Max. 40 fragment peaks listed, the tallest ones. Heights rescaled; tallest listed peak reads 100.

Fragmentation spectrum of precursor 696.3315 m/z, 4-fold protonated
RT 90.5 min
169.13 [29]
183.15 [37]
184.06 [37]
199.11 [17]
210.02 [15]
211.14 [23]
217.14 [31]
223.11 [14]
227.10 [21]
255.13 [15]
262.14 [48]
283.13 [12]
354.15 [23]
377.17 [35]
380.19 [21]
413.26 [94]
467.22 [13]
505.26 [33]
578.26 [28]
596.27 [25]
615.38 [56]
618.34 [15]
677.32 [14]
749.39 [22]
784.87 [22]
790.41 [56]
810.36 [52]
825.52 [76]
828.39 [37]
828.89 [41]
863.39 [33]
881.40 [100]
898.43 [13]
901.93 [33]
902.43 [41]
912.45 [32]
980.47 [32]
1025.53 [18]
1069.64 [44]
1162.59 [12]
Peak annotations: 262.14 y2 +DK, 377.17 y3 +D, 505.26 y4 +K, 618.34 y5 +I, 749.39 y6 +M, 912.45 y7 +Y, 1025.53 y8 +L, 1162.59 y9 +H, 784.87 y12^2+ +YEN, 828.39 y13^2+ +S, 901.93 y14^2+ +F, 380.19 b3 +ELH, 467.22 b4 +S, 596.27 b5 +E, 810.36 b7 +VD, 881.40 b8 +A, 980.47 b9 +V, 578.26 b5-H2O, 677.32 b6-H2O, 863.39 b8-H2O, 828.89 y13^2+ isotope, 902.43 y14^2+ isotope
What it could be: {"ELHSEVDAVFSYENHLYMIKDDK": "confident"}
Formula: C124H184N30O41S | Cleavages seen: 16 of 22 | Protein match: Hemopexin (hpxa, A0A1S3PQV6) | Protein positions: 304-326 | Organism: Salmo salar | Neutral mass: 2781.297 Da

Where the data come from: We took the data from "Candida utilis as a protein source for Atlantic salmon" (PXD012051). Species of origin: Salmo salar. Proteolysis: trypsin. MS/MS acquired on Q Exactive.